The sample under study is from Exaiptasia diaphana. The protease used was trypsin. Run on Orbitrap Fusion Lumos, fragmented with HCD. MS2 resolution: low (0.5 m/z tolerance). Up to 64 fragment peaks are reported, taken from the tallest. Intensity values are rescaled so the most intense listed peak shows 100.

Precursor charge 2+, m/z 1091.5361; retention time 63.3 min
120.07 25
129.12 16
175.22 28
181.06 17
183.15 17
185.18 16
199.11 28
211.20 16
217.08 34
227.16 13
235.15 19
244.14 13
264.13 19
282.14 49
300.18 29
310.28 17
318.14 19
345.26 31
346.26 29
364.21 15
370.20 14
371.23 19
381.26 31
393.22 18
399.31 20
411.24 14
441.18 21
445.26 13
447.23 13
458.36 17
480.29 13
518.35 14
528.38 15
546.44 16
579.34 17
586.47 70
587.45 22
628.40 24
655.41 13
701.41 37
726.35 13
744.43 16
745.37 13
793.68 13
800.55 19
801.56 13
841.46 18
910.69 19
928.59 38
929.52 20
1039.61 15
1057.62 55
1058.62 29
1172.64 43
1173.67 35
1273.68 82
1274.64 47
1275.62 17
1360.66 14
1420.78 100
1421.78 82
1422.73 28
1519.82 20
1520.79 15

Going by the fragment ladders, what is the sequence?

The precursor ion at m/z 1091.5361 carries charge 2+, so its neutral mass is 2181.058 Da.

The y ions, taken from the C-terminus, build up from water plus a proton (19.018):
y1 175.22: +156.20 = R
y3 345.26: +170.04 = perhaps A + V, or G + L/I (order unknown)
y4 458.36: +113.10 = L/I
y5 586.47: +128.11 = K/Q
y6 701.41: +114.94 = D
y7 800.55: +99.14 = V
y8 928.59: +128.04 = K/Q
y9 1057.62: +129.03 = E
y10 1172.64: +115.02 = D
y11 1273.68: +101.04 = T
y12 1420.78: +147.10 = F
y13 1519.82: +99.04 = V
Delta (MH+ - last y): 662.24 = a gap (residues unknown)

We read the b series from the N-terminus, starting from a proton (1.007):
b2 235.15: +234.14 = perhaps A + Y, or F + S, or H + P, or M(+15.99) + S (order unknown)
b3 364.21: +129.06 = E

b 364.21 plus y 1519.82 differs from the neutral mass plus two protons by 299.04 = perhaps L/I + W (order unknown)

Combined: <gap 234.14>E<gap 299.04>VFTDE(K/Q)VD(K/Q)L<gap 170.04>R. These steps give only the mass of each gap. I and L are not distinguished.

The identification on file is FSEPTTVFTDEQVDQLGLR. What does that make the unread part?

Gap 234.14 -> FS (234.100)
Gap 299.04 -> PTT (299.148)
Gap 170.04 -> GL (170.106)
The whole peptide comes to 2181.059 Da, against 2181.058 measured.

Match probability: 0.99
Explained peaks: y12 = 1420.78, y11 = 1273.68, y12 M+1 = 1421.78, y5 = 586.47, y9 = 1057.62, y11 M+1 = 1274.64, y10 = 1172.64, y8 = 928.59, y6 = 701.41, y10 M+1 = 1173.67, b2-18 = 217.08, y3 = 345.26, y9 M+1 = 1058.62, y1 = 175.22, y5 M+1 = 587.45, y8 M+1 = 929.52, y13 = 1519.82, b2 = 235.15, y7 = 800.55, y4 = 458.36, b7-18 = 744.43, b3 = 364.21, y13 M+1 = 1520.79, y9-18 = 1039.61, y7 M+1 = 801.56